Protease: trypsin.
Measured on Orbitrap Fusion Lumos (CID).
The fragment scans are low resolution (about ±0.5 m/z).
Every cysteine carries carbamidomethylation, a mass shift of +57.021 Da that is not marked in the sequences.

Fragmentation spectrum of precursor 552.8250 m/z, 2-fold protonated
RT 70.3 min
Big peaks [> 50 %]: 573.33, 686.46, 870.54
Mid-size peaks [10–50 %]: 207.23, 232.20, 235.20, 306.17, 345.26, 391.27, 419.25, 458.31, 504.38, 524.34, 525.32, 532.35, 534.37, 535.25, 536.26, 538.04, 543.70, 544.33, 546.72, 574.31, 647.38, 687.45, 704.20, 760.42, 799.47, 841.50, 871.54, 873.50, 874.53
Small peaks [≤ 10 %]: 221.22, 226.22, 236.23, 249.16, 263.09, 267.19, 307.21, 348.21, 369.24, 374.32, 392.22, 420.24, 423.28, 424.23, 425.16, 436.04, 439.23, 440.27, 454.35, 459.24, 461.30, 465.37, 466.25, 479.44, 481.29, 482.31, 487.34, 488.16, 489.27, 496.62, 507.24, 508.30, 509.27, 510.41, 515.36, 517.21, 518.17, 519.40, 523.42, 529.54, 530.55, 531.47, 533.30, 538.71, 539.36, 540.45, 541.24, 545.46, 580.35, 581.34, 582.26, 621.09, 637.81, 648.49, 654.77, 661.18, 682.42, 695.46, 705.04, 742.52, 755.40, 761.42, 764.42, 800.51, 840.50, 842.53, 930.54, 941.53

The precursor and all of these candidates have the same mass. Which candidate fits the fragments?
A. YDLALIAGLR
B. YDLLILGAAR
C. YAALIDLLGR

C

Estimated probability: 99%
Peak identities:
mz,ion
232.20,y2
345.26,y3
458.31,y4
573.33,y5
686.46,y6
799.47,y7
870.54,y8
941.53,y9
235.20,b2
306.17,b3
419.25,b4
532.35,b5
647.38,b6
760.42,b7
873.50,b8
930.54,b9
440.27,y4-H2O
742.52,b7-H2O
207.23,a2
391.27,a4
504.38,a5
543.70,parent-H2O++
420.24,b4 isotope
459.24,y4 isotope
533.30,b5 isotope
574.31,y5 isotope
648.49,b6 isotope
687.45,y6 isotope
761.42,b7 isotope
800.51,y7 isotope
871.54,y8 isotope
874.53,b8 isotope